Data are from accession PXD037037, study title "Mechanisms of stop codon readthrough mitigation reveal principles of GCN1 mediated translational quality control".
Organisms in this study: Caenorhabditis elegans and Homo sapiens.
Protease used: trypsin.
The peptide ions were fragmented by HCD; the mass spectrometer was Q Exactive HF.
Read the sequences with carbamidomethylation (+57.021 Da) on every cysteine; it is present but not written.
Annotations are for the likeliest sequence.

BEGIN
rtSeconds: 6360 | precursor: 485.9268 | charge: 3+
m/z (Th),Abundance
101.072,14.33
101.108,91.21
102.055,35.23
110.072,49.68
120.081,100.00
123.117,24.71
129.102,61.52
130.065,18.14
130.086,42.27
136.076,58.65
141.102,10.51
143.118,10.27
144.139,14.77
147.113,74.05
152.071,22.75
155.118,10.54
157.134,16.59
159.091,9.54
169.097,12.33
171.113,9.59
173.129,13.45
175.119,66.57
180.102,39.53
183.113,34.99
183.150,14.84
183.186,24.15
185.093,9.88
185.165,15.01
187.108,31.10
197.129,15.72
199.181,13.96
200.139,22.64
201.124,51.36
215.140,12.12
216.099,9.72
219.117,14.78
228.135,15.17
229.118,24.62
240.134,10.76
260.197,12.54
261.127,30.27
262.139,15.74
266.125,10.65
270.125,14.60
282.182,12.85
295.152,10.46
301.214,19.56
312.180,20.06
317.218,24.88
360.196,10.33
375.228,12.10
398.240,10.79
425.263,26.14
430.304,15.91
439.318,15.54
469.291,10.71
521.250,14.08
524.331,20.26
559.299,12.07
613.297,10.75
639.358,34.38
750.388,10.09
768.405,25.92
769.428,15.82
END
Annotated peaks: 102.055 imm. E, 110.072 imm. H, 175.119 y1, 197.129 b2-CH4SO, 261.127 b2, 295.152 y2-NH3, 312.180 y2, 360.196 b3, 425.263 y3, 524.331 y4, 639.358 y5, 750.388 y6-H2O, 768.405 y6
Peptide candidates:
* IM(ox)VTNIEDVIHR (0.99)
Monoisotopic mass: 1454.7551 Da | Error: +2.3 ppm | Taxon: Caenorhabditis elegans | Neutral mass: 1454.759 Da